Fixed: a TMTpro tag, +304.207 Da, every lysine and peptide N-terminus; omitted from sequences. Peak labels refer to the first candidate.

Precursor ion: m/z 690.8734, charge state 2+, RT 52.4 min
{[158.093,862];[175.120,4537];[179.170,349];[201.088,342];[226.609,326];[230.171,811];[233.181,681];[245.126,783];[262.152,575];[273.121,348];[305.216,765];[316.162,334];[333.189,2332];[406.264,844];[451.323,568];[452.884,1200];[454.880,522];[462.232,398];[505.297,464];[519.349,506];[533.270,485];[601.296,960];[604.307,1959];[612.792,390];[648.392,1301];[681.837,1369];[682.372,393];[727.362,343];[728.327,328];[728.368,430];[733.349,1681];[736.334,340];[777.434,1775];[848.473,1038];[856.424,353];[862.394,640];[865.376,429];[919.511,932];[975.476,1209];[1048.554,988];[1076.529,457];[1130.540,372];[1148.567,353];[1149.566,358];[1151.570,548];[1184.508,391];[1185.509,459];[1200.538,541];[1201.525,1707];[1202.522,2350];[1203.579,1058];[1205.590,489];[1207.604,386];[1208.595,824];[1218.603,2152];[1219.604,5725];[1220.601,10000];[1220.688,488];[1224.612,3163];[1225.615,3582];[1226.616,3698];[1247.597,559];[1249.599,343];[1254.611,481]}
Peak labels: 175.120 = y1 +R, 262.152 = y2 +S, 333.189 = y3 +A, 462.232 = y4 +E, 533.270 = y5 +A, 604.307 = y6 +A, 733.349 = y7 +E, 862.394 = y8 +E, 975.476 = y9 +L, 406.264 = b1 +T, 519.349 = b2 +L, 648.392 = b3 +E, 777.434 = b4 +E, 848.473 = b5 +A, 919.511 = b6 +A, 1048.554 = b7 +E, 158.093 = y1-NH3, 245.126 = y2-NH3, 316.162 = y3-NH3, 305.216 = intact tag
Sequence: TLEEAAEASR - 99%
Modifications: only the fixed ones; Molecular formula: C51[13C]7H98N14[15N]2O22; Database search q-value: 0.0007; From protein: Probable splicing factor YJU2B (Yju2b, Q9D516); Residues: 331-340; Protein's organism: Mus musculus; Neutral mass: 1379.732 Da; Stretches of unproven order: none

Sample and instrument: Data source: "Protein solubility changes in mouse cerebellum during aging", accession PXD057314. Sample organism: Mus musculus. Sample details: run type: fraction series; material: cerebellum; fraction: 30. Protease for the digest: trypsin. Instrument = Orbitrap Exploris 480; fragmentation = HCD.